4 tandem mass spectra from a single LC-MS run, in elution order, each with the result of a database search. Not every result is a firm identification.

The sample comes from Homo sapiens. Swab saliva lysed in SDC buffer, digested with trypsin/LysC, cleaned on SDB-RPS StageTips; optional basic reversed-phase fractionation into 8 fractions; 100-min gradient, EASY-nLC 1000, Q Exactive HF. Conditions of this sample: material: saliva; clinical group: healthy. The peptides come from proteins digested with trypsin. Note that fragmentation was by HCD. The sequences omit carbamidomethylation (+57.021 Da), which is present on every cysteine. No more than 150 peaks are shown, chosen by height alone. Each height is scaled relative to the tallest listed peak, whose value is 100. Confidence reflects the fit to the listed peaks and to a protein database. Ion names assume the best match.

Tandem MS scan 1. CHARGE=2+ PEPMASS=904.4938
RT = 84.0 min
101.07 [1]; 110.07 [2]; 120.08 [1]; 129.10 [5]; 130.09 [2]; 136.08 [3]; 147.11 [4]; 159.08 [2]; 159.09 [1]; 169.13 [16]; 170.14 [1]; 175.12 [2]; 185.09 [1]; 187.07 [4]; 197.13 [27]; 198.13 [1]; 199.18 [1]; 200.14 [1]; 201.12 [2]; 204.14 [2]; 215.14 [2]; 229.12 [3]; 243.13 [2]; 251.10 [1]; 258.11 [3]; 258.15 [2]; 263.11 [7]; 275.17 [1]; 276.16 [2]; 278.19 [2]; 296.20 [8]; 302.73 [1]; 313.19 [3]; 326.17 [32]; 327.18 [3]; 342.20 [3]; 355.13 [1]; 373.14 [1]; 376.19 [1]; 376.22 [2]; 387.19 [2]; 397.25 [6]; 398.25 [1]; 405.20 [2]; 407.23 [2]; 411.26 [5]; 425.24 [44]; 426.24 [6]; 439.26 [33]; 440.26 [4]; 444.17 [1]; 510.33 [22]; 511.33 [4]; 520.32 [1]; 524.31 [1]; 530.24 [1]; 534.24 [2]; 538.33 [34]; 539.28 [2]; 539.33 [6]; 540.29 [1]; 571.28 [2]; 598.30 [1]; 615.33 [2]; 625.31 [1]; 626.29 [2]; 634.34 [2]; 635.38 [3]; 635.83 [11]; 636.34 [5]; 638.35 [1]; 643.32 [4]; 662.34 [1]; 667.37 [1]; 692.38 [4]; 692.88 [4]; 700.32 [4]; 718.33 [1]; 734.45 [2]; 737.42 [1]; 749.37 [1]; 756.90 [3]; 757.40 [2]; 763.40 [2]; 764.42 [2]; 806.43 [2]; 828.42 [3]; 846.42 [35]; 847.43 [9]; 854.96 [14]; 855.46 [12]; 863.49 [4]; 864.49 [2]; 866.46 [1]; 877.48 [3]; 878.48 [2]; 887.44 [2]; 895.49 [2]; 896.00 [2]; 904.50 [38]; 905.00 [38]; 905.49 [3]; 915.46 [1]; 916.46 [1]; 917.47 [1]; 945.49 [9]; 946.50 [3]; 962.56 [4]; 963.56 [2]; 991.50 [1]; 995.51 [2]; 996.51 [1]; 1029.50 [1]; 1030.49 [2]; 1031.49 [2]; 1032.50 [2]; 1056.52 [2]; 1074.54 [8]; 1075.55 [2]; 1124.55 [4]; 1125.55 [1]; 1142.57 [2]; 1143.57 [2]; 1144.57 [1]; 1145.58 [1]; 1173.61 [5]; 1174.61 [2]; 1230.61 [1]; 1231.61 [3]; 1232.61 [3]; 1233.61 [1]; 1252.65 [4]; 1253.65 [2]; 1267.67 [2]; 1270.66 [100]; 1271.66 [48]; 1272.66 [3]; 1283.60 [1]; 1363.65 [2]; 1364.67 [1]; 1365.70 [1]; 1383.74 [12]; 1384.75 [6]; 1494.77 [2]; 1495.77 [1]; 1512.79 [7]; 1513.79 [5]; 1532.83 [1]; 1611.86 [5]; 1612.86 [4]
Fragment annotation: y1+ (147.11), y2+ (276.16), y3+ (405.20), y4+ (534.24), y5+ (662.34), y6+ (749.37), y7+ (846.42), y8+ (945.49), y9+ (1074.54), y10+ (1173.61), y11+ (1270.66), y11++ (635.83), y12+ (1383.74), y12++ (692.38), y13+ (1512.79), y13++ (756.90), y14+ (1611.86), y14++ (806.43), y15++ (854.96), b2+ (197.13), b3+ (296.20), b4+ (425.24), b5+ (538.33), b6+ (635.38), b7+ (734.45), b8+ (863.49), b9+ (962.56), b14+ (1532.83), y1-H2O+ (129.10), y1-NH3+ (130.09), y2-H2O+ (258.15), y3-H2O+ (387.19), y7-H2O+ (828.42), y9-H2O+ (1056.52), y11-H2O+ (1252.65), y13-H2O+ (1494.77), b3-H2O+ (278.19), b4-H2O+ (407.23), b5-H2O+ (520.32), a2+ (169.13), a4+ (397.25), a5+ (510.33), precursor-H2O++ (895.49), precursor++ (904.50), int. PS (185.09), int. VE-CO (201.12), int. EL-CO (215.14), int. VE (229.12), int. EL (243.13), int. PSK (313.19), int. PVE (326.17), int. VEL (342.20), int. PVEL (439.26), int. PSKQ(deam)E (571.28), int. PSKQ(deam)EE (700.32), a2+ M+1 (170.14), b2+ M+1 (198.13), int. PVE M+1 (327.18), a4+ M+1 (398.25), b4+ M+1 (426.24), int. PVEL M+1 (440.26), a5+ M+1 (511.33), b5+ M+1 (539.33), y11++ M+1 (636.34), y12++ M+1 (692.88), y13++ M+1 (757.40), y7+ M+1 (847.43), y15++ M+1 (855.46), b8+ M+1 (864.49), precursor-H2O++ M+1 (896.00), precursor++ M+1 (905.00), precursor++ M+2 (905.49), y8+ M+1 (946.50), b9+ M+1 (963.56), y9+ M+1 (1075.55), y10+ M+1 (1174.61), y11-H2O+ M+1 (1253.65), y11+ M+1 (1271.66), y11+ M+2 (1272.66), y12+ M+1 (1384.75), y13-H2O+ M+1 (1495.77), y13+ M+1 (1513.79), y14+ M+1 (1612.86)
Match: VPVELPVEVPSKQ(deam)EEK
Certainty: 99%
Protein match: Involucrin (IVL, P07476)
Organism: Homo sapiens
Order not shown by the fragments: none
Likely interfering peptide: GEADAMSLDGGYVYTAGK, charge 2, m/z 902.91; its peaks: b2+ (187.07), y2+ (204.14), b3+ (258.11), y3+ (275.17), b4+ (373.14), y4+ (376.22), b5+ (444.17), y5+ (539.28), y6+ (638.35), y9+ (915.46), y10+ (1030.49), y11+ (1143.57), y12+ (1230.61)

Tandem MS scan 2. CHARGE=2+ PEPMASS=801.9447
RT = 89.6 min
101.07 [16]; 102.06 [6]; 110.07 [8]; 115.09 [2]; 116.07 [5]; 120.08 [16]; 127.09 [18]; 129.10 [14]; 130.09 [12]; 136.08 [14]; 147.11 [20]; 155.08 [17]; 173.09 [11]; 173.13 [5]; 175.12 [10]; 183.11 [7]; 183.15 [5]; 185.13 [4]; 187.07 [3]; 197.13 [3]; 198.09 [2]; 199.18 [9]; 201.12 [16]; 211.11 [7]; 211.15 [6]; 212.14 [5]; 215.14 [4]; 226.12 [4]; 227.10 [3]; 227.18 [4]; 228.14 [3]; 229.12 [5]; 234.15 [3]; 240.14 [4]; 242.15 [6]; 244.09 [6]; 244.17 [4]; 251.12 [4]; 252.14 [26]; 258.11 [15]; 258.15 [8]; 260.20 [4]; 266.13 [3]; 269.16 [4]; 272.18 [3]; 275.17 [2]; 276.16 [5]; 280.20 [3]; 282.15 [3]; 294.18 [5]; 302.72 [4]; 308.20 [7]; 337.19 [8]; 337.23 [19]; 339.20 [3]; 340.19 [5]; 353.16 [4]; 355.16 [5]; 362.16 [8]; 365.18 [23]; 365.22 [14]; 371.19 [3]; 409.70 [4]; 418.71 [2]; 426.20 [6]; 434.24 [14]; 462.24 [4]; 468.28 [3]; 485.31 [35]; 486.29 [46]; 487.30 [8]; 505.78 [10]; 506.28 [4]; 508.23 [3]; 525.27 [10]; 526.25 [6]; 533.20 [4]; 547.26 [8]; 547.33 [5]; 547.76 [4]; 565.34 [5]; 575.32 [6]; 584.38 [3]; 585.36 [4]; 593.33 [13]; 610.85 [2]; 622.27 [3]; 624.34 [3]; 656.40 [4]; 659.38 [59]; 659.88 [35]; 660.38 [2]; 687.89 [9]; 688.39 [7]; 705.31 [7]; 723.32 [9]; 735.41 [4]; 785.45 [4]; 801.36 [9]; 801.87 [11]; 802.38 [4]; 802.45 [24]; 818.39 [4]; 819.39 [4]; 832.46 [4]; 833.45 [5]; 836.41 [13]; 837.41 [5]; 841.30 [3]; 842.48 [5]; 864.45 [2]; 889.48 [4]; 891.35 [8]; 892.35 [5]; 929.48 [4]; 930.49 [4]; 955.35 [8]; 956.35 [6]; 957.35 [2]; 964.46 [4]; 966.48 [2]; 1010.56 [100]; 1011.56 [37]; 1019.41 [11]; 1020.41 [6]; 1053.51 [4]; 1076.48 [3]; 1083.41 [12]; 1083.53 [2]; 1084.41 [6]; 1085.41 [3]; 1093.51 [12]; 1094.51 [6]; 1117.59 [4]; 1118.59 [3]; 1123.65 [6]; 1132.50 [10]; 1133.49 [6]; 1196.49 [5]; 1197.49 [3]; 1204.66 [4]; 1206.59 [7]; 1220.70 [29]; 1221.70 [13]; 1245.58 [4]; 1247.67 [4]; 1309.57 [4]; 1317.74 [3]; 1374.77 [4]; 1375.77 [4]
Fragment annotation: y1+ (147.11), y2+ (276.16), y4+ (486.29), y5+ (585.36), y6+ (656.40), y7+ (785.45), y9+ (1010.56), y9++ (505.78), y10+ (1123.65), y11+ (1220.70), y11++ (610.85), y12+ (1317.74), y12++ (659.38), y13+ (1374.77), y13++ (687.89), b2+ (229.12), b6+ (593.33), b11+ (1117.59), y1-H2O+ (129.10), y1-NH3+ (130.09), y4-H2O+ (468.28), b2-H2O+ (211.11), b4-H2O+ (365.18), b5-H2O+ (462.24), b9-H2O+ (929.48), a1+ (102.06), a2+ (201.12), a3+ (258.15), a6+ (565.34), int. GP-CO (127.09), int. GP (155.08), int. PL-CO (183.15), int. VP (197.13), int. PL (211.15), int. PQ (226.12), int. GPP (252.14), int. QE (258.11), int. PPL (308.20), int. LPQ (339.20), int. PLQ(deam) (340.19), int. PQE (355.16), int. GPPL (365.22), int. PQEA (426.20), int. PQEAV (525.27), imm(Q) (101.07), y4+ M+1 (487.30), y9++ M+1 (506.28), y12++ M+1 (659.88), y12++ M+2 (660.38), y13++ M+1 (688.39), b9-H2O+ M+1 (930.49), y9+ M+1 (1011.56), b11+ M+1 (1118.59), y11+ M+1 (1221.70), y13+ M+1 (1375.77)
Match: EVGPPLPQEAVPLQ(deam)K
Certainty: 99%
Protein match: Extracellular matrix protein 1 (ECM1, Q16610)
Organism: Homo sapiens
Order not shown by the fragments: E1-V2, P7-Q8, P12-L13

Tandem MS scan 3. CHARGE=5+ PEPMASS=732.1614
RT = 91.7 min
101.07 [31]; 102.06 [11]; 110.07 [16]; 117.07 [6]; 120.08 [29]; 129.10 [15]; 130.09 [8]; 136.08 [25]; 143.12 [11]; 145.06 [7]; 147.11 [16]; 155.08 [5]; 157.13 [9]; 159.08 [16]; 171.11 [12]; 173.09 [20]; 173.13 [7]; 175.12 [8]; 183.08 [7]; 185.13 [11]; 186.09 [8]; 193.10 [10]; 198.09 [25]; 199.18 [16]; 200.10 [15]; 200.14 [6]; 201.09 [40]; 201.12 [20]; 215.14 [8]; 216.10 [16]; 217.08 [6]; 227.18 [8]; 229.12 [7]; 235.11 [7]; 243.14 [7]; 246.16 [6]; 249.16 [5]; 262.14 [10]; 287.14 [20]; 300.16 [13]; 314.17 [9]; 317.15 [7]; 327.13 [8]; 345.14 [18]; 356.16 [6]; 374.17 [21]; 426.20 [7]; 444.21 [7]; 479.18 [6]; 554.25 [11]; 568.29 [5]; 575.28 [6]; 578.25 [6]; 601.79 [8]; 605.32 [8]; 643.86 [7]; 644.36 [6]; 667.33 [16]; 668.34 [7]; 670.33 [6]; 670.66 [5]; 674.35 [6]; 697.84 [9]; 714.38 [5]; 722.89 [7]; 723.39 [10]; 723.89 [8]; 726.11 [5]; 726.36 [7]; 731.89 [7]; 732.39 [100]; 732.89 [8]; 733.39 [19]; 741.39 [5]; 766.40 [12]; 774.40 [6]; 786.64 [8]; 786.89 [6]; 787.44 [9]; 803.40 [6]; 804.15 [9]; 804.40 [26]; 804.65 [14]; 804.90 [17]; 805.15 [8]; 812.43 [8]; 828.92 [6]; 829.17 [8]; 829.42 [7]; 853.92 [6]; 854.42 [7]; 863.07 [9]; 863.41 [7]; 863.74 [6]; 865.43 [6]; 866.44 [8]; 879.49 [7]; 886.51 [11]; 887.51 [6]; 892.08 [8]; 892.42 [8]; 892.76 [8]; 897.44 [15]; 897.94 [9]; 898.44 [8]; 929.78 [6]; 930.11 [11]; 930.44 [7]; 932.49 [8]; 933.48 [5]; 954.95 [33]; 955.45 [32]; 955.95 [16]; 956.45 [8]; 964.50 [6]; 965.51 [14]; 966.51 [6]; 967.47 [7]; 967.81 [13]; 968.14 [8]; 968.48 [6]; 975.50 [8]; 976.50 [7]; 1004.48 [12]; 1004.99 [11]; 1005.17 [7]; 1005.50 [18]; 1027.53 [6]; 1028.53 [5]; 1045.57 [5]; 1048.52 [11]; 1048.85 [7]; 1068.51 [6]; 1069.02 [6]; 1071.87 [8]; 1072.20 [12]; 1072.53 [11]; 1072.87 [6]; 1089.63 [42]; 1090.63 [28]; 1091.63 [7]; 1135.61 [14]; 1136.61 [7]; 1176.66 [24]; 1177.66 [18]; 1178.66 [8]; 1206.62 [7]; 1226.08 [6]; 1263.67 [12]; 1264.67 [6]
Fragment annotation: y1+ (147.11), y2+ (262.14), y6+ (741.39), y7+ (812.43), y8+ (975.50), y14++ (803.40), y15++ (853.92), y16++ (897.44), y17++ (954.95), y18++ (1004.48), y20++ (1068.51), y25+++ (863.07), y26+++ (892.08), y27+++ (929.78), y28+++ (967.47), y29+++ (1005.17), y31+++ (1071.87), b2+ (145.06), b3+ (216.10), b4+ (345.14), b5+ (444.21), y1-H2O+ (129.10), y1-NH3+ (130.09), y12-NH3++ (697.84), b3-H2O+ (198.09), b4-H2O+ (327.13), b5-H2O+ (426.20), a2+ (117.07), a4+ (317.15), int. AGA (200.10), int. AEV (300.16), int. AEL (314.17), imm(Q) (101.07), imm(E) (102.06), imm(H) (110.07), imm(Y) (136.08), y25+++ M+1 (863.41), y25+++ M+2 (863.74), y26+++ M+1 (892.42), y26+++ M+2 (892.76), y16++ M+1 (897.94), y16++ M+2 (898.44), y27+++ M+1 (930.11), y27+++ M+2 (930.44), y17++ M+1 (955.45), y17++ M+2 (955.95), y17++ M+3 (956.45), y28+++ M+1 (967.81), y28+++ M+2 (968.14), y28+++ M+3 (968.48), y8+ M+1 (976.50), y18++ M+1 (1004.99), y29+++ M+1 (1005.50), y20++ M+1 (1069.02), y31+++ M+1 (1072.20), y31+++ M+2 (1072.53), y31+++ M+3 (1072.87)
Match: GSAEVAELLLSHGADAGAVDSTGHDALHYALHTQDK
Certainty: 99%
Protein match: Ankyrin repeat domain-containing protein 35 (ANKRD35, Q8N283)
Organism: Homo sapiens
Order not shown by the fragments: G1-S2, A6-E7, H12-A16, G17-A18, G23-H28, L31-Q34

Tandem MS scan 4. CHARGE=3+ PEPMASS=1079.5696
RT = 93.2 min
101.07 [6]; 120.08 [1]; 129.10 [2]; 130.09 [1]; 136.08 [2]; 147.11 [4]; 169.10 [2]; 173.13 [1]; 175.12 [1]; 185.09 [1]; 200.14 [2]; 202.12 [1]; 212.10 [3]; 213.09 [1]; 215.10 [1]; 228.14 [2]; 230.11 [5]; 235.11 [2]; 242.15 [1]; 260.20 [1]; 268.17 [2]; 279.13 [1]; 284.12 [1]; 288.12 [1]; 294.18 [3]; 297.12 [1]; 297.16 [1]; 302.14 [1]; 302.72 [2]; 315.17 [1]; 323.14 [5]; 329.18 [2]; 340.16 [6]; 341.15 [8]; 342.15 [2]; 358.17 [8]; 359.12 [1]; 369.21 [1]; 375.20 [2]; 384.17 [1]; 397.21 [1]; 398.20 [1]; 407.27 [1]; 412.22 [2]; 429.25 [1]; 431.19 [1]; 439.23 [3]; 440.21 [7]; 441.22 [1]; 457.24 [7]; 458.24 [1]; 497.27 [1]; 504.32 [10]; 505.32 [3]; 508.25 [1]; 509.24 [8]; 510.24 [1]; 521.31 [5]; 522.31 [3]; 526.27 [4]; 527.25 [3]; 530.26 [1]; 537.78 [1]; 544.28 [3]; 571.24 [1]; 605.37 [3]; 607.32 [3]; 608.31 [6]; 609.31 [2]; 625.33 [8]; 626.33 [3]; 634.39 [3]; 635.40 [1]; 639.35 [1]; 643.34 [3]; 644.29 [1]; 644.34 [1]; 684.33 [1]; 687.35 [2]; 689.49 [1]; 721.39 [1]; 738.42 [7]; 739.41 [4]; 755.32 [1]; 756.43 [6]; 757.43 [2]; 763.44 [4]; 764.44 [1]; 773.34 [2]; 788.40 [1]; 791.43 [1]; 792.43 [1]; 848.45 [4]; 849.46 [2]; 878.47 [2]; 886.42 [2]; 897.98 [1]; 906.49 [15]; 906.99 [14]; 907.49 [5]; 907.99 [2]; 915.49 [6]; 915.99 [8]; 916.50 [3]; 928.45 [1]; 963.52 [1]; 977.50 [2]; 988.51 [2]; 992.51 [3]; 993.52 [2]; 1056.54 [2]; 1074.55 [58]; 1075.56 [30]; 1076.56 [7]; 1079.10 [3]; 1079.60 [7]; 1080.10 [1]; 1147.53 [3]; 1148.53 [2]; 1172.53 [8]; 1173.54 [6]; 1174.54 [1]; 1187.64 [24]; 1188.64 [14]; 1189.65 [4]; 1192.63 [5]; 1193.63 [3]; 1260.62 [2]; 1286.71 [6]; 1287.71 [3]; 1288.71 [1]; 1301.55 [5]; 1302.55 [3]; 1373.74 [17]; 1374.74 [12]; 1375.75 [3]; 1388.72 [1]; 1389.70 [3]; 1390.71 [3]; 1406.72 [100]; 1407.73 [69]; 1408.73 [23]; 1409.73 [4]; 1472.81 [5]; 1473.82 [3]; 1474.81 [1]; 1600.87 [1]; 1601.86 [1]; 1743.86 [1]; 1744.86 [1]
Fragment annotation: y1+ (147.11), y2+ (260.20), y3+ (407.27), y4+ (521.31), y5+ (634.39), y6+ (763.44), y7+ (878.47), y8+ (992.51), y10+ (1192.63), y12+ (1406.72), b12+ (1389.70), b16++ (915.99), y1-H2O+ (129.10), y1-NH3+ (130.09), y12-H2O+ (1388.72), y16-H2O++ (915.49), b3-NH3++ (185.09), b9-H2O++ (508.25), int. VDS-H2O (284.12), int. SLN-H2O (297.16), int. VDS (302.14), int. SLN (315.17), int. EAK (329.18), int. NDE (359.12), int. INF (375.20), imm(F) (120.08), imm(Y) (136.08), y4+ M+1 (522.31), y5+ M+1 (635.40), y6+ M+1 (764.44), b16++ M+1 (916.50), y8+ M+1 (993.52), y10+ M+1 (1193.63), b12+ M+1 (1390.71), y12+ M+1 (1407.73), y12+ M+2 (1408.73), y12+ M+3 (1409.73)
Match: (carb)-KDVDAAYLNKVELEAKVDSLNDEINFLK
Certainty: 60%
Other contenders: K(carb)DVDAAYLNKVELEAKVDSLNDEINFLK, 25%
These differ only in where the modification sits.
Protein match: Keratin, type II cytoskeletal 4 (KRT4, P19013)
Organism: Homo sapiens